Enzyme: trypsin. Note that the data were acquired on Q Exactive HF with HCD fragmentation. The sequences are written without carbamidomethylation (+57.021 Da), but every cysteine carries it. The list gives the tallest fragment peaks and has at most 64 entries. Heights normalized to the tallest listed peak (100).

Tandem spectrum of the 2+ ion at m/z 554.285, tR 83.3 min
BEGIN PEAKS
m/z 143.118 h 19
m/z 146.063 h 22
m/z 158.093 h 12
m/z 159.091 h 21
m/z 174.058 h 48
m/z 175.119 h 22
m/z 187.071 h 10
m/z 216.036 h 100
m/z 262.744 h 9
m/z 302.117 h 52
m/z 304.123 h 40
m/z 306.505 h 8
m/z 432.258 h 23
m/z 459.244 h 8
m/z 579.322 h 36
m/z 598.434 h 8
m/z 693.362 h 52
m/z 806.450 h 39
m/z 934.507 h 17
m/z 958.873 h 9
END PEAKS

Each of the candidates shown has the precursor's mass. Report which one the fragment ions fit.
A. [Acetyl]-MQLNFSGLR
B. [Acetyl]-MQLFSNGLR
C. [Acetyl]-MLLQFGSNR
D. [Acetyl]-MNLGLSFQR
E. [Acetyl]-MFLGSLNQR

Which one? A, [Acetyl]-MQLNFSGLR.

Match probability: 99%
Peak identities: 175.119: y1; 432.258: y4; 579.322: y5; 693.362: y6; 806.450: y7; 934.507: y8; 174.058: b1; 302.117: b2; 158.093: y1-NH3; 459.244: y8-NH3^2; 146.063: a1